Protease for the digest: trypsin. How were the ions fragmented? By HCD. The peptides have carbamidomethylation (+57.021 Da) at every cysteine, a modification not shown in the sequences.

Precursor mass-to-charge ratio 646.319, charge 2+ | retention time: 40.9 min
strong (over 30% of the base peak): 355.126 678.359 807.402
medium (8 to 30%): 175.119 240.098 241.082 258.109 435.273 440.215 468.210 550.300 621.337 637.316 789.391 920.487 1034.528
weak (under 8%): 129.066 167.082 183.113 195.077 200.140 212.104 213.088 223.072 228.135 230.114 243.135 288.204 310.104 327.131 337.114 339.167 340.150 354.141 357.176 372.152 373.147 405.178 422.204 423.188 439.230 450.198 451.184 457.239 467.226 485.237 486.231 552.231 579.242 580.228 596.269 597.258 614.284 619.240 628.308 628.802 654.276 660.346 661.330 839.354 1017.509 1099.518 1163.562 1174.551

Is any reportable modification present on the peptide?
Modifications to report: none.

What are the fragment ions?
175.119: y1, 288.204: y2, 435.273: y3, 550.300: y4, 621.337: y5, 678.359: y6, 807.402: y7, 920.487: y8, 1034.528: y9, 1163.562: y10, 258.109: b2, 372.152: b3, 485.237: b4, 614.284: b5, 660.346: y6-18, 661.330: y6-17, 789.391: y7-18, 1017.509: y9-17, 240.098: b2-18, 241.082: b2-17, 354.141: b3-18, 355.126: b3-17, 467.226: b4-18, 468.210: b4-17, 596.269: b5-18, 597.258: b5-17, 654.276: b6-17, 839.354: b8-18, 1099.518: b10-18, 230.114: a2, 457.239: a4, 637.316: prec-18(2+), 129.066: int(GA), 200.140: int(NL-28), 228.135: int(NL), 243.135: int(LE), 339.167: int(ENL-18), 357.176: int(ENL)

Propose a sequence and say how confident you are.
QENLEGADFLR (prob. 99%)